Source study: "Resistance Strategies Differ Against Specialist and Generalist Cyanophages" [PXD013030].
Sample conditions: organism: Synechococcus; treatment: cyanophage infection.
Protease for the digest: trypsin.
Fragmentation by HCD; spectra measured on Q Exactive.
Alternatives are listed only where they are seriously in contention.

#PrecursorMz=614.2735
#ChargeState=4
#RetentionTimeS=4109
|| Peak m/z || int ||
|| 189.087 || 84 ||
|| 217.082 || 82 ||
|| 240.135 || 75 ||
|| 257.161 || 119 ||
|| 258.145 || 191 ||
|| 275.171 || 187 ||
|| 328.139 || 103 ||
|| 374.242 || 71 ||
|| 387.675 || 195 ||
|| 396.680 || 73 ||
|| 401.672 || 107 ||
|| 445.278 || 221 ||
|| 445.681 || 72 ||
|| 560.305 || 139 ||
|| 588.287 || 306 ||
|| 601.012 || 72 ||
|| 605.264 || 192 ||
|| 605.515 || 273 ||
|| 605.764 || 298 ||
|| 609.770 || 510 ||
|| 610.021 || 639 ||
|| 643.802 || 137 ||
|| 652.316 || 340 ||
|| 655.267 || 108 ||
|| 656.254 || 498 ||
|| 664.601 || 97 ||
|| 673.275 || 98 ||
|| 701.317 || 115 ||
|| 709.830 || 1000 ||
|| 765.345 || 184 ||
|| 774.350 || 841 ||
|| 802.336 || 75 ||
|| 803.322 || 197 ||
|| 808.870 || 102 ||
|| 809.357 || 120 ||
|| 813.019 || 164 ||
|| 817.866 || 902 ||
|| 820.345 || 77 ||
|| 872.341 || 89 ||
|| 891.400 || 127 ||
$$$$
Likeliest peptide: QEKDGDFSEDQSRDEQDAVQK
Confidence: very strong, 99%
Next best: n/a
Modifications: none
Monoisotopic mass: 2453.0579 Da
Mass error: +2.9 ppm
Share of listed intensity explained: 82%
Bonds covered: 10 of 20
Measured neutral mass: 2453.065 Da
Interpreted peaks: 189.087 int. SE-CO; 217.082 int. SE; 257.161 y2-H2O; 258.145 y2-NH3; 275.171 y2; 328.139 b6-H2O++; 374.242 y3; 401.672 b7-H2O++; 445.278 y4; 445.681 b8-NH3++; 560.305 y5; 588.287 y10++; 609.770 prec-H2O++++; 610.021 prec-NH3++++; 643.802 y11-NH3++; 652.316 y11++; 655.267 b6-H2O; 656.254 b6-NH3; 673.275 b6; 701.317 y12-NH3++; 709.830 y12++; 765.345 y13-H2O++; 774.350 y13++; 802.336 b7-H2O; 803.322 b7-NH3; 809.357 y14-NH3++; 817.866 y14++; 820.345 b7; 891.400 y15++